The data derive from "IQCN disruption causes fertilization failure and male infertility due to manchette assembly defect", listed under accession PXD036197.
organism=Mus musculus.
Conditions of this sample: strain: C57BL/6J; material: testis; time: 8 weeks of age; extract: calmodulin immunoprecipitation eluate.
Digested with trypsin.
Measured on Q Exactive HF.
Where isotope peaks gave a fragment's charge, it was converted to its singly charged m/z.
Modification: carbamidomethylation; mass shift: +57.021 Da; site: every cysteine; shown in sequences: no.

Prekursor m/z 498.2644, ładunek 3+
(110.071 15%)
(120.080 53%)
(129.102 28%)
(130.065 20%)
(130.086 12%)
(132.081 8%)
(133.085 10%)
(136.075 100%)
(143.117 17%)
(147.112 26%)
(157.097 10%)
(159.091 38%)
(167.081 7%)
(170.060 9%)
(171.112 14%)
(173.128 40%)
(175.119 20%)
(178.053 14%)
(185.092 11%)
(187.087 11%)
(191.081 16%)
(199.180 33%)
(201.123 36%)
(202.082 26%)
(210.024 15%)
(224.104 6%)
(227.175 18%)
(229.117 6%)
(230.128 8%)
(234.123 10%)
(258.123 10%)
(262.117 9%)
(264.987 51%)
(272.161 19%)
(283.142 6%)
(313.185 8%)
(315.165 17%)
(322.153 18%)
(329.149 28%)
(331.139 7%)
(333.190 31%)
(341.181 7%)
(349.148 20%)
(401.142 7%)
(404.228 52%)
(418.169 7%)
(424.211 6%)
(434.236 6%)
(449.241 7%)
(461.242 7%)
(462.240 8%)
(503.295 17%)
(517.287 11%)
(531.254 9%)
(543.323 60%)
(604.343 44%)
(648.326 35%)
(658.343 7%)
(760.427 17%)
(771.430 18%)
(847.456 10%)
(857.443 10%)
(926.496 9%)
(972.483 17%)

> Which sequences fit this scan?
ISNFSPSGVTVAWK [0.99]

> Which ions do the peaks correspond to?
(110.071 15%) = unknown
(120.080 53%) = immonium F
(129.102 28%) = y1-H2O
(130.065 20%) = unknown
(130.086 12%) = y1-NH3
(132.081 8%) = unknown
(133.085 10%) = unknown
(136.075 100%) = unknown
(143.117 17%) = unknown
(147.112 26%) = y1
(157.097 10%) = unknown
(159.091 38%) = immonium W
(167.081 7%) = unknown
(170.060 9%) = unknown
(171.112 14%) = unknown
(173.128 40%) = a2
(175.119 20%) = unknown
(178.053 14%) = unknown
(185.092 11%) = unknown
(187.087 11%) = unknown
(191.081 16%) = unknown
(199.180 33%) = unknown
(201.123 36%) = b2
(202.082 26%) = unknown
(210.024 15%) = unknown
(224.104 6%) = unknown
(227.175 18%) = unknown
(229.117 6%) = unknown
(230.128 8%) = unknown
(234.123 10%) = unknown
(258.123 10%) = unknown
(262.117 9%) = unknown
(264.987 51%) = unknown
(272.161 19%) = internal TVA
(283.142 6%) = unknown
(313.185 8%) = unknown
(315.165 17%) = b3
(322.153 18%) = unknown
(329.149 28%) = unknown
(331.139 7%) = internal SNF-H2O
(333.190 31%) = y2
(341.181 7%) = internal PSGV
(349.148 20%) = internal SNF
(401.142 7%) = unknown
(404.228 52%) = y3
(418.169 7%) = unknown
(424.211 6%) = unknown
(434.236 6%) = unknown
(449.241 7%) = unknown
(461.242 7%) = unknown
(462.240 8%) = unknown
(503.295 17%) = y4
(517.287 11%) = unknown
(531.254 9%) = b5-H2O
(543.323 60%) = unknown
(604.343 44%) = y5
(648.326 35%) = unknown
(658.343 7%) = unknown
(760.427 17%) = y7
(771.430 18%) = unknown
(847.456 10%) = y8
(857.443 10%) = unknown
(926.496 9%) = y9-H2O
(972.483 17%) = b10-H2O

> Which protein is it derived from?
Ig lambda-2 chain C region (Iglc2, P01844), residues 29 to 42; it is shared, with other genes numbering 1.

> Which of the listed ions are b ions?
b2 and b3.